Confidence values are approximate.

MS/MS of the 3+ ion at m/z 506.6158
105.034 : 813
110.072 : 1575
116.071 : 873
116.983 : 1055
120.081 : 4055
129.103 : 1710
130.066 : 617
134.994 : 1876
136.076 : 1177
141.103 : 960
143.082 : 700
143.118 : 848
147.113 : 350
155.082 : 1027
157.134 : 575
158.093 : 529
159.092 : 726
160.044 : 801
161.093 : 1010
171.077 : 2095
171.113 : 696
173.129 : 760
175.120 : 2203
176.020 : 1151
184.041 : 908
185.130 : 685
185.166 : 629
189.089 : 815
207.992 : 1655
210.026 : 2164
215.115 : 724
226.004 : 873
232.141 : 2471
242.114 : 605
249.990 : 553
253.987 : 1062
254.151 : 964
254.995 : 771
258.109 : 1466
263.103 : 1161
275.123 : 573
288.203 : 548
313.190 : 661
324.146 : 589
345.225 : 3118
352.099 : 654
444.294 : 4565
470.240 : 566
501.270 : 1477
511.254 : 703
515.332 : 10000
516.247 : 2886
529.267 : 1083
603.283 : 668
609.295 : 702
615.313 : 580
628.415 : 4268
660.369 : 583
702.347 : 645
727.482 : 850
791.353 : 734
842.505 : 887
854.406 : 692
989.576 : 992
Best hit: STSPGVFDVLAVLGR, 0.99
Modifications: none
Chemical formula: C68H112N18O21
Share of listed intensity explained: 64%
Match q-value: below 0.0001
Neutral mass: 1516.826 Da
Interpreted peaks: 120.081 (imm F) | 143.118 (internal-AV-CO) | 155.082 (internal-PG) | 157.134 (internal-LA-CO) | 158.093 (y1-NH3) | 161.093 (a2) | 171.077 (b2-H2O) | 171.113 (internal-AV) | 175.120 (y1) | 185.130 (internal-LA) | 189.089 (b2) | 215.115 (y2-NH3) | 232.141 (y2) | 242.114 (internal-SPG) | 254.151 (internal-PGV) | 258.109 (b3-H2O) | 263.103 (internal-FD) | 345.225 (y3) | 444.294 (y4) | 501.270 (a6) | 511.254 (b6-H2O) | 515.332 (y5) | 516.247 (internal-PGVFD) | 529.267 (b6) | 615.313 (internal-PGVFDV) | 628.415 (y6) | 727.482 (y7) | 791.353 (b8) | 842.505 (y8) | 989.576 (y9)

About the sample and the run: Protease: trypsin. Spectra from Q Exactive.